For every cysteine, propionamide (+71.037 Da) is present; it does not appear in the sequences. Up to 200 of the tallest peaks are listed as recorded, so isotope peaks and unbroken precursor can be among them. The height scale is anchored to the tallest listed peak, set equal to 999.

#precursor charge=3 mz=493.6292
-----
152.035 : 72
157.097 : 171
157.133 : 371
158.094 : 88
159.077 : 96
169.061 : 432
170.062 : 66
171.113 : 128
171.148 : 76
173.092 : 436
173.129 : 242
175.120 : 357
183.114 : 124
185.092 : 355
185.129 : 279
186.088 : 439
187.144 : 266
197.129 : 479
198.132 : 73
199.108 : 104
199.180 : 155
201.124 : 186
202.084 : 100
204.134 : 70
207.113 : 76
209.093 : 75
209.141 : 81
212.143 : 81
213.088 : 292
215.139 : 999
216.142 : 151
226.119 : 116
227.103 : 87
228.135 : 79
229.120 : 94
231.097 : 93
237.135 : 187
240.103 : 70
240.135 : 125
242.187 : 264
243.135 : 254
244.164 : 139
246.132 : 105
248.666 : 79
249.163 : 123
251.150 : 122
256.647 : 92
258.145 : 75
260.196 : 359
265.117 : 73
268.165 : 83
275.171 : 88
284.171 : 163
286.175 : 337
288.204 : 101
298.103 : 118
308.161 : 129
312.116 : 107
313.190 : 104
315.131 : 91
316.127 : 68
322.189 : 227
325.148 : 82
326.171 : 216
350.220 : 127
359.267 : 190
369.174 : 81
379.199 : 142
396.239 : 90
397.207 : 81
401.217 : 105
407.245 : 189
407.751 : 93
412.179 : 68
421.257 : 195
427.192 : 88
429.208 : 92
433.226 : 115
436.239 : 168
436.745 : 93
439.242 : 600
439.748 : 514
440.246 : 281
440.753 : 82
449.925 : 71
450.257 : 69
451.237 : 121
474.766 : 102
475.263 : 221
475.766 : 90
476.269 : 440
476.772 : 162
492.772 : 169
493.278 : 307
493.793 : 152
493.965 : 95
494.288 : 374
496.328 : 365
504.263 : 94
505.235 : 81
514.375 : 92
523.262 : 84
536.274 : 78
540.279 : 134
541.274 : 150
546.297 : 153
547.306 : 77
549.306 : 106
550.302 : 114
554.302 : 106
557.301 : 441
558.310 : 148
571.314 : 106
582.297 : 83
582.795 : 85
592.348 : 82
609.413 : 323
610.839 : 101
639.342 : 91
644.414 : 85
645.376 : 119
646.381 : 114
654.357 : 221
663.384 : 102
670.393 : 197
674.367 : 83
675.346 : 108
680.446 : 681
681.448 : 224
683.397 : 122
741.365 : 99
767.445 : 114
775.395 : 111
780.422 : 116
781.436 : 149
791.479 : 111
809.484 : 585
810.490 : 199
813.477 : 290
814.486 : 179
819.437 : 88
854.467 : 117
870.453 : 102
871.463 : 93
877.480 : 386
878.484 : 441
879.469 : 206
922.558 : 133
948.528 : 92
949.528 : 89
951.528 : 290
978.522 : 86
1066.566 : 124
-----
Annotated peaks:
202.084 internal-GSG
242.187 b2
248.666 y4²⁺
260.196 y2
316.127 internal-GSGN
322.189 internal-AIH
350.220 internal-IHV
359.267 y3
396.239 y7-H2O²⁺
421.257 internal-AIHV
496.328 y4
540.279 b6-NH3
557.301 b6
558.310 b6 M+1
609.413 y5
610.839 y12-NH3²⁺
670.393 b7
680.446 y6
681.448 y6 M+1
683.397 y13²⁺
781.436 b8-H2O
791.479 y7-H2O
809.484 y7
810.490 y7 M+1
870.453 b9
871.463 b9 M+1
922.558 y8
Possible sequences:
1. LKGSGNLEAIHVIK, confident, 99%
PTMs: none
Theoretical neutral mass: 1477.8617 Da
Bonds covered: 9 of 13
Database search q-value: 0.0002
Protein: T-complex protein 1 subunit beta (Cct2, P80314)
Position in protein: 190-203
Organism: Mus musculus
Likely interfering peptide: GQEPDPSLLEQHK/3 at m/z 493.25, with b2 186.088, y2 284.171, b3 315.131, y4 541.274, y5 654.357, y6 767.445, y8 951.528

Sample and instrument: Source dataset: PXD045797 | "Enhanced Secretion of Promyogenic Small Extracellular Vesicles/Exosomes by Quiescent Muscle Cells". The sample was obtained from Mus musculus. Conditions of this sample: strain: C2C12A2 myoblast subclone; material: small extracellular vesicles (exosomes) from culture supernatant; extract: ultracentrifugation exosome pellet, SDS-PAGE in-gel trypsin digest. Protease: trypsin. Instrument used: Orbitrap Exploris 240. Fragmentation used: HCD.